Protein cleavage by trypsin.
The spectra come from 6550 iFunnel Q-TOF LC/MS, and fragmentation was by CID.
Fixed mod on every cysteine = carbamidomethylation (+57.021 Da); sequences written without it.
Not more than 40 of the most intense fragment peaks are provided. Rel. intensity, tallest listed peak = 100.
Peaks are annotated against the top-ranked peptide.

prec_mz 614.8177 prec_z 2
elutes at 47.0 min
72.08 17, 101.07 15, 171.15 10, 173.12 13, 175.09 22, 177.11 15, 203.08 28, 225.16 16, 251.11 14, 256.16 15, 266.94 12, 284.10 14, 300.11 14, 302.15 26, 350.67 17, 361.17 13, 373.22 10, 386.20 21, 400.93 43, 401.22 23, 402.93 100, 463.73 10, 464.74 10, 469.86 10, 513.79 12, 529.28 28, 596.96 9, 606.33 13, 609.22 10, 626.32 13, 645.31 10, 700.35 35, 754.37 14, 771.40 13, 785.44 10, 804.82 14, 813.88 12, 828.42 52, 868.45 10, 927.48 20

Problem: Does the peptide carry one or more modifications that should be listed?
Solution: No, there is none to report.

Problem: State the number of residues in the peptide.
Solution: It contains 12 residues.

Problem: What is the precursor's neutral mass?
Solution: Using (m/z − 1.00728) × 2, the mass is 1227.621 Da.

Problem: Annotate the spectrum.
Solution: 700.35 y6, 771.40 y7, 386.20 y7 2+, 828.42 y8, 927.48 y9, 513.79 y10 2+, 203.08 b2, 302.15 b3, 401.22 b4, 529.28 b6, 626.32 b7, 868.45 b9, 754.37 y7-NH3, 175.09 a2, 373.22 a4, 72.08 imm(V)

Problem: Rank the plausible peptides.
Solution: AMVVGAPLEDAR, 90%

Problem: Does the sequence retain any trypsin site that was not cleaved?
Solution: It has none.

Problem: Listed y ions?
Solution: y6, y7, y8, y9 and y10.